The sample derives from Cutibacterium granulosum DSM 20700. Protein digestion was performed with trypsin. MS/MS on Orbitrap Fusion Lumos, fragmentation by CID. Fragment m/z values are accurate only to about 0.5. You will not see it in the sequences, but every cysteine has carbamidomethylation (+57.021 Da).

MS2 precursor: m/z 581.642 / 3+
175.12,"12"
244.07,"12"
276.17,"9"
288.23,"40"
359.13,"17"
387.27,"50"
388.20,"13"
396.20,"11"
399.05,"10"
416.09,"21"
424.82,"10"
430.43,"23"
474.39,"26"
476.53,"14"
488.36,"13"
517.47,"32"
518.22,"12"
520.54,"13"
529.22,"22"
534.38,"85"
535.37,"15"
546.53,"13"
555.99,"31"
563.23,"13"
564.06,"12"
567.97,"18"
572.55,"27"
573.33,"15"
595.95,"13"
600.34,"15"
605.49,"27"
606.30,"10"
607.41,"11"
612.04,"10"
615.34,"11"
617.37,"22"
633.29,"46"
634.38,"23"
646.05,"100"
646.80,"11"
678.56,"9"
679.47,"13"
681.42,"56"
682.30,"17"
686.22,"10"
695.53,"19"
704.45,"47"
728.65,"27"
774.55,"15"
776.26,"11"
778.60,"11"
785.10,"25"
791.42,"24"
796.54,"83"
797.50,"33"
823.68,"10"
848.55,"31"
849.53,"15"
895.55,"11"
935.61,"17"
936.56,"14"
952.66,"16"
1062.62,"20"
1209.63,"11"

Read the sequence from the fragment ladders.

The 3+ precursor ion, m/z 581.642, has neutral mass 1741.904 Da.

Take water plus a proton (19.018) as the start and read the y series from the C-terminus:
y1 175.12: +156.10 = R
y2 288.23: +113.11 = L/I
y3 387.27: +99.04 = V
y4 534.38: +147.11 = F
y5 681.42: +147.04 = F
y6 796.54: +115.12 = D
y7 895.55: +99.01 = V
y8 952.66: +57.11 = G
From the end of the y ladder to the whole peptide (MH+): 790.25 = an unassigned stretch

b fragments, read from the N-terminus, starting with one proton (1.007):
b 633.29: +632.28 = an unassigned stretch
b 704.45: +71.16 = A
b 791.42: +86.97 = S
b 848.55: +57.13 = G
b 1062.62: +214.07 = possibly D + V, or L/I + T

The steps fix [632.28 Da]ASGVDFFVLR, where a mass stands for residues that they leave open. L is written for L/I.

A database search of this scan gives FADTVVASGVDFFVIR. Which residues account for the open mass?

632.28: FADTVV, 632.317 by calculation
Calculated mass 1741.904 Da; observed 1741.904 Da.

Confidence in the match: 0.99
Peak labels:
175.12: y(1)
288.23: y(2)
387.27: y(3)
388.20: y(3) M+1
396.20: b(8)++
399.05: y(6)++
424.82: b(9)++
474.39: b(10)++
520.54: y(9)++
534.38: y(4)
535.37: y(4) M+1
555.99: y(10)++
605.49: y(11)++ or b(12)++
615.34: b(6)-H2O
633.29: b(6)
634.38: b(6) M+1
646.05: y(12)-H2O++
681.42: y(5)
682.30: y(5) M+1
704.45: b(7)
728.65: b(14)++
785.10: b(15)++
791.42: b(8)
796.54: y(6)
797.50: y(6) M+1
848.55: b(9)
849.53: b(9) M+1
895.55: y(7)
952.66: y(8)
1062.62: b(11)
1209.63: b(12) or y(11)